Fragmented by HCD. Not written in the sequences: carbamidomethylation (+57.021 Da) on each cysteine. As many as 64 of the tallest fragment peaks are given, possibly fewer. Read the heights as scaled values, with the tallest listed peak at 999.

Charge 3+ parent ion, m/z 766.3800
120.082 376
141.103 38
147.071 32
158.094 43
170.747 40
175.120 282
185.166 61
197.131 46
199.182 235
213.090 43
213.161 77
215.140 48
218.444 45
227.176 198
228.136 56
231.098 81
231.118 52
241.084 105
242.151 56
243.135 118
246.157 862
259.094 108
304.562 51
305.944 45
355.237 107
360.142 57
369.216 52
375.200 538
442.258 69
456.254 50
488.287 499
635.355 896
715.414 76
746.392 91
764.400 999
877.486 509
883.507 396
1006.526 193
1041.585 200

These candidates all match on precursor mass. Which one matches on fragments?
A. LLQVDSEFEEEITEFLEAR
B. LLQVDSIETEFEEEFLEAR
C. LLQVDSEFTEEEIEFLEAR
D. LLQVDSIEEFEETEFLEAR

C
Series b and y, matched ions: 8 for A, 8 for B, 10 for C and 8 for D.

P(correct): 0.99
Peak annotations:
mz,ion
175.120,y1+
246.157,y2+
375.200,y3+
488.287,y4+
635.355,y5+
764.400,y6+
877.486,y7+
1006.526,y8+
227.176,b2+
355.237,b3+
158.094,y1-NH3+
746.392,y6-H2O+
199.182,a2+
213.090,TE-H2O internal
215.140,EI-CO internal
228.136,QV internal
231.098,TE internal
241.084,EE-H2O internal
242.151,LQ internal
243.135,EI internal
259.094,EE internal
360.142,TEE internal
120.082,F immonium